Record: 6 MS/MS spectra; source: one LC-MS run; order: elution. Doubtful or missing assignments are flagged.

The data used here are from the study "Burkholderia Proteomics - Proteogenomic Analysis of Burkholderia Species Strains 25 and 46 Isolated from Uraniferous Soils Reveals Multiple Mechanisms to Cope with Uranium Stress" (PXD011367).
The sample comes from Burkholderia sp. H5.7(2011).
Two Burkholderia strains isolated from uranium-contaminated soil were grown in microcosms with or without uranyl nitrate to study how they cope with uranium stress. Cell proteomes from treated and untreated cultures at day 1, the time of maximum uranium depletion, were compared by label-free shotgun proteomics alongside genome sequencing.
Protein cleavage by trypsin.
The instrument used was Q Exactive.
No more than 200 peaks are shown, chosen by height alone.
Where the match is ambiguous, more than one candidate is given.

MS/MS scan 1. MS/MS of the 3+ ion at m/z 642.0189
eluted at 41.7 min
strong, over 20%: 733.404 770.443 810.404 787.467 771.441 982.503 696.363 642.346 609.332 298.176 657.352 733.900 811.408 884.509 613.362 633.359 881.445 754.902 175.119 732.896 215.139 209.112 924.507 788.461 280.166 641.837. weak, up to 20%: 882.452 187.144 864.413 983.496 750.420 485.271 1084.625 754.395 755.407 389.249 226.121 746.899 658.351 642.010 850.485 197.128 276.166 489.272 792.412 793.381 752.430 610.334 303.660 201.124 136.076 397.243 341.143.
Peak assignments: none
First choice: unidentified
Measured neutral mass: 1923.035 Da

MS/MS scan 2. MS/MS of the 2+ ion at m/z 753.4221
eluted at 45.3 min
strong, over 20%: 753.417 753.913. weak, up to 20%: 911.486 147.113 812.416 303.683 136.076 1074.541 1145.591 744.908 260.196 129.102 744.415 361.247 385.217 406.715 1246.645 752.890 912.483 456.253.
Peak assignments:
m/z 147.113: y1
m/z 260.196: y2
m/z 361.247: y3
m/z 1074.541: b11
m/z 1145.591: b12
m/z 1246.645: b13
m/z 129.102: y1-H2O
m/z 744.415: precursor-H2O++
m/z 744.908: precursor-NH3++
m/z 753.417: precursor++
m/z 753.913: precursor++ isotope
First choice: AQGAAFDKTLAATLK, medium; alternatively GTLGRLLFSADDIK, very low
Another sequence also explains some of the peaks.
Measured neutral mass: 1504.830 Da

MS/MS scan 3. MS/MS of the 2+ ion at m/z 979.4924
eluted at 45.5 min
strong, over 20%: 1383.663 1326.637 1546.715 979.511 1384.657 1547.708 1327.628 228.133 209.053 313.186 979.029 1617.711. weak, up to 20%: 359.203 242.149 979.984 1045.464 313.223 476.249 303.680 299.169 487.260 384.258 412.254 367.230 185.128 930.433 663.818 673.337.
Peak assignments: none
First choice: not identified
Measured neutral mass: 1956.970 Da

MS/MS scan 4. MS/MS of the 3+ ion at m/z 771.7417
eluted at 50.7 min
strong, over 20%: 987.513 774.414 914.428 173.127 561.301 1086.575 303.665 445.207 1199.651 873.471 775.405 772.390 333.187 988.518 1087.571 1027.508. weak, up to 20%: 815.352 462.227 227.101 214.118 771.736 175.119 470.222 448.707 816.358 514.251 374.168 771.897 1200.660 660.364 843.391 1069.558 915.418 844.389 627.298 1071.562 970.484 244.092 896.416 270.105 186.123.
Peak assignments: none
First choice: no confident match
Measured neutral mass: 2312.203 Da

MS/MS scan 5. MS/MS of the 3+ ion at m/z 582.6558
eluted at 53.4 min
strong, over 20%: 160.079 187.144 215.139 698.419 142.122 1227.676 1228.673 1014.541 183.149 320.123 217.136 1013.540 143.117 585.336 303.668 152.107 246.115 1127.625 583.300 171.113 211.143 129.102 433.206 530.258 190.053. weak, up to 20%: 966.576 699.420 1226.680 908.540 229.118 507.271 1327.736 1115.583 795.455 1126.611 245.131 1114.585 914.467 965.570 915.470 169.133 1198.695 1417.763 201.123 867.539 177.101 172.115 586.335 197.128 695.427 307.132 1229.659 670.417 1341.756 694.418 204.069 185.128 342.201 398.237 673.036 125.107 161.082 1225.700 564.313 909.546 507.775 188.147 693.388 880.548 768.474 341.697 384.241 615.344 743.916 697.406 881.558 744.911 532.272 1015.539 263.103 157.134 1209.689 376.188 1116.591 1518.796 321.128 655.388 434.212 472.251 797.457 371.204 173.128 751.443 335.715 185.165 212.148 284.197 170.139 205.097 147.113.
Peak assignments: none
First choice: unidentified
Measured neutral mass: 1744.946 Da

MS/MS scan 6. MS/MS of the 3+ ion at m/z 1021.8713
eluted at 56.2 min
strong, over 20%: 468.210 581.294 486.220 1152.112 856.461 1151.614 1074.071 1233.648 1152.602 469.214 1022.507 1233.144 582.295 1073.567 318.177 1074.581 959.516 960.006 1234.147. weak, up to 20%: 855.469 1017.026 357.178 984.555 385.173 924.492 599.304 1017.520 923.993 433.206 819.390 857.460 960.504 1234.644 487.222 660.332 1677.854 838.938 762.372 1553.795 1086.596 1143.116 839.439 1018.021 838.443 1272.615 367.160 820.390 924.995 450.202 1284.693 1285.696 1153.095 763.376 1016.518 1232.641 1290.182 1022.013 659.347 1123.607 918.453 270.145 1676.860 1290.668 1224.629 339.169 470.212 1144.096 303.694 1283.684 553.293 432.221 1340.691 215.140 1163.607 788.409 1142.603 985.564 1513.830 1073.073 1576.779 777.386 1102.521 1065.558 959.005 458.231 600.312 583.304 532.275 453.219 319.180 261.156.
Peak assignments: none
First choice: no confident match
Measured neutral mass: 3062.592 Da